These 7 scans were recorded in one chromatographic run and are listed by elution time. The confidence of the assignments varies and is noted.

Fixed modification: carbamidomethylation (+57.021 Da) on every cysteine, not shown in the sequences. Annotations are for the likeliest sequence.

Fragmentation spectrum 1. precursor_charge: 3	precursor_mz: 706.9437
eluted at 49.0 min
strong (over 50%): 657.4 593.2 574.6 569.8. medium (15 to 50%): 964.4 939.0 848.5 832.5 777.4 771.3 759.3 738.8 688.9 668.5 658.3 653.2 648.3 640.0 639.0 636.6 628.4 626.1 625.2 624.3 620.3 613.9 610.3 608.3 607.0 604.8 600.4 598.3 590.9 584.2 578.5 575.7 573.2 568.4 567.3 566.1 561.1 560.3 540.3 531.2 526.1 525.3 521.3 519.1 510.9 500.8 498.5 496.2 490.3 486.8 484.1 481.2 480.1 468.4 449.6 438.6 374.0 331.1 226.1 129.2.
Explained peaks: 519.1 y5; 636.6 b10^2; 648.3 y6; 759.3 y7-H2O; 777.4 y7; 848.5 y8
Best hit: EEKS(ph)EENTEDAEEGEGTR (medium); or EEKSEENT(ph)EDAEEGEGTR (very low)

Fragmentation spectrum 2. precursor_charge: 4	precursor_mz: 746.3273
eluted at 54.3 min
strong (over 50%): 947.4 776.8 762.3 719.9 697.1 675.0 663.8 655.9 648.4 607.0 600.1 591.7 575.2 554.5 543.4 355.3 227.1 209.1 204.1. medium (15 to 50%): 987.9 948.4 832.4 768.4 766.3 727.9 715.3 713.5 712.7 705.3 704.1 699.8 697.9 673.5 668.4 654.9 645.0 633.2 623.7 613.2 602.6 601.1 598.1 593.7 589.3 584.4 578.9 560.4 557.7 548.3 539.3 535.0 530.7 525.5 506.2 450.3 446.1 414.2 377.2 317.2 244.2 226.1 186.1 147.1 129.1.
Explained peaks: 129.1 y1-H2O; 147.1 y1; 186.1 y2-H2O; 204.1 y2; 209.1 b2; 317.2 y3; 377.2 b4-H3PO4; 450.3 b8^2; 560.4 y5; 591.7 b11^2; 655.9 b12^2; 663.8 b13-H3PO4^2; 715.3 b7-H3PO4; 727.9 b14-H3PO4^2; 762.3 y7; 776.8 b14^2; 947.4 y9; 948.4 y9 M+1
Best hit: HAS(ph)VSHNSQGPQNQPEQEGQSDQDIGK (low); or HASVS(ph)HNSQGPQNQPEQEGQSDQDIGK (very low); or HASVSHNS(ph)QGPQNQPEQEGQSDQDIGK (very low)

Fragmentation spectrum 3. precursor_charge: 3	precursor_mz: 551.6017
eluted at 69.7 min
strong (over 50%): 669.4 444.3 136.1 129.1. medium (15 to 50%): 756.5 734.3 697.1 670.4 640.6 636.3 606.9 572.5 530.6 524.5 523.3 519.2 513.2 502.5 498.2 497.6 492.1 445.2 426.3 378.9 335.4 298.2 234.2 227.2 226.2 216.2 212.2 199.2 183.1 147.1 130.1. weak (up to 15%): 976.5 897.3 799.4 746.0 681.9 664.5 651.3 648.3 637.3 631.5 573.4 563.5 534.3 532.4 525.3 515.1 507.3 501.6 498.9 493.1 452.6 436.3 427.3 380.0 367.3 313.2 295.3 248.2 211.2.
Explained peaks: 129.1 y1-H2O; 136.1 imm Y; 147.1 y1; 216.2 y2-H2O; 234.2 y2; 248.2 a2; 335.4 y6^2; 378.9 y7^2; 426.3 y4-H2O; 444.3 y4; 445.2 y4 M+1; 519.2 precursor-H3PO4^3; 532.4 y10^2 or b9-H2O^2; 572.5 y5; 636.3 b6-H3PO4; 637.3 b6-H3PO4 M+1; 640.6 y12-H3PO4^2; 669.4 y6; 670.4 y6 M+1; 734.3 b6; 756.5 y7; 799.4 b7-H3PO4; 897.3 b7; 976.5 y9
Best hit: KM(ox)S(ph)FSGYSPKPISK (medium); or KM(ox)SFS(ph)GYSPKPISK (very low)

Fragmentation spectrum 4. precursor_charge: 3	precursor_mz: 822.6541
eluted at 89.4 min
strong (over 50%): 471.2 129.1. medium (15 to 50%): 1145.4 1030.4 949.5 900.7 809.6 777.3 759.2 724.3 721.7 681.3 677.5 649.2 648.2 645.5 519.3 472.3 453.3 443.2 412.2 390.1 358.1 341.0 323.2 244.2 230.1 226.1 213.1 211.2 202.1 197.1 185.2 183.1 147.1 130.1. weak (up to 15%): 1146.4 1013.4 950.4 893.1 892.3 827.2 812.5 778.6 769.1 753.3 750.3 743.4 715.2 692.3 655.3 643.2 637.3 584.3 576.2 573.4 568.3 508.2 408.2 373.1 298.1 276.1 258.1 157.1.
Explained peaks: 129.1 y1-H2O; 147.1 y1; 202.1 a2; 230.1 b2; 258.1 y2-H2O; 276.1 y2; 358.1 b3; 373.1 y3-NH3; 390.1 y3; 443.2 a4; 453.3 b4-H2O; 471.2 b4; 472.3 b4 M+1; 519.3 y4; 568.3 b5; 648.2 y5; 655.3 b12-H3PO4^2; 681.3 b6; 750.3 b7-H3PO4; 777.3 y6; 809.6 y13^2; 892.3 y7; 1146.4 y9
Best hit: DNKLPLS(ph)NENDSS(ph)DEEENEK (low); or DNKLPLS(ph)NENDS(ph)SDEEENEK (low); or DNKLPLSNENDS(ph)S(ph)DEEENEK (very low)

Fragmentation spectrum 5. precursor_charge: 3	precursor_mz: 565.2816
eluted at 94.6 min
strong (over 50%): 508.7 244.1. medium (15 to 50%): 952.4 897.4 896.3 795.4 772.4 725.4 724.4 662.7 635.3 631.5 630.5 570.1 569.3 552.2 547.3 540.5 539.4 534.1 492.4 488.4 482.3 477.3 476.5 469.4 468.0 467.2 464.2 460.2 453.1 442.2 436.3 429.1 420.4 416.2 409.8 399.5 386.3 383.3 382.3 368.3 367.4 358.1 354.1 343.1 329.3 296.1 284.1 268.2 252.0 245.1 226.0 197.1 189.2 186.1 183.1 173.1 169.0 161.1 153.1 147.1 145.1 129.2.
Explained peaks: 147.1 y1; 161.1 a2; 189.2 b2; 244.1 y2; 343.1 y3; 442.2 y4; 539.4 y5; 569.3 b12-H2O^2; 724.4 y7; 795.4 y8
Best hit: STSAGNS(ph)ITANAPVVPK (medium); or STS(ph)AGNSITANAPVVPK (very low); or STSAGNSIT(ph)ANAPVVPK (very low)

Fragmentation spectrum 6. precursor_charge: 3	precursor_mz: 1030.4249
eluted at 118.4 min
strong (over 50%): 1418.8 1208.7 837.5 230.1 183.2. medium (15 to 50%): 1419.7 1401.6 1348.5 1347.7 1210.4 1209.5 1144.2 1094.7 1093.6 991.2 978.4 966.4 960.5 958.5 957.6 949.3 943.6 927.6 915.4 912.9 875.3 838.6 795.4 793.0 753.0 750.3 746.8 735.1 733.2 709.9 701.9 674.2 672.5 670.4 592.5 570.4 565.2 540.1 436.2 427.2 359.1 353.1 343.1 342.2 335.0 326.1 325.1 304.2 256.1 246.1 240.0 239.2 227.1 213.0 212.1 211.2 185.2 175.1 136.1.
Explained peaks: 136.1 imm Y; 175.1 y1; 335.0 y2; 427.2 a4; 436.2 y3; 565.2 y4; 570.4 b5; 709.9 y12^2; 750.3 y6; 837.5 y7; 838.6 y7 M+1; 966.4 y8; 1094.7 y9; 1208.7 y10; 1209.5 y10 M+1; 1347.7 b12-H3PO4; 1401.6 y12-NH3; 1418.8 y12; 1419.7 y12 M+1
Best hit: NPNEDYEDDS(ph)EGLLPLNQESNAETCR (fairly high); or NPNEDY(ph)EDDSEGLLPLNQESNAETCR (very low)
Share of listed intensity explained: 37%

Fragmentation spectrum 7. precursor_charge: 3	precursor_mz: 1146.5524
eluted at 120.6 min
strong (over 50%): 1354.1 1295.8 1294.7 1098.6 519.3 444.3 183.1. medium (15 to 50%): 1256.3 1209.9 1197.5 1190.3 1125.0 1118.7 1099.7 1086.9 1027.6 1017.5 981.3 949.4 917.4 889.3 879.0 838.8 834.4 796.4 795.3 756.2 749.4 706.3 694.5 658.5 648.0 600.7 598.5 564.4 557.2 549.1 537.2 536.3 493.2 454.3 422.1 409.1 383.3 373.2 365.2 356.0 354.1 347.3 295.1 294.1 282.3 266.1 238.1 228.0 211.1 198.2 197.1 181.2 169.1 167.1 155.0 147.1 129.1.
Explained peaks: 129.1 y1-H2O; 147.1 y1; 155.0 b2-H2O; 347.3 y3; 354.1 b3; 648.0 y12^2; 694.5 y6; 795.3 y7; 796.4 y7 M+1; 981.3 y18^2; 1017.5 b10; 1098.6 y10; 1099.7 y10 M+1; 1118.7 y22-H3PO4^2; 1197.5 y11; 1294.7 y12; 1295.8 y12 M+1; 1354.1 y26^2
Best hit: ATT(ph)PIAPGVESASQSISST(ph)PTPVSTDTPLHTVK (very low); or AT(ph)TPIAPGVESASQSISST(ph)PTPVSTDTPLHTVK (very low); or ATT(ph)PIAPGVESASQSISS(ph)TPTPVSTDTPLHTVK (very low); or ATT(ph)PIAPGVESASQSISSTPT(ph)PVSTDTPLHTVK (very low)

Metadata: The biological source of the sample is Saccharomyces cerevisiae. Proteolysis: trypsin. Instrument | Orbitrap Fusion Lumos. Fragment m/z values are accurate only to about 0.5.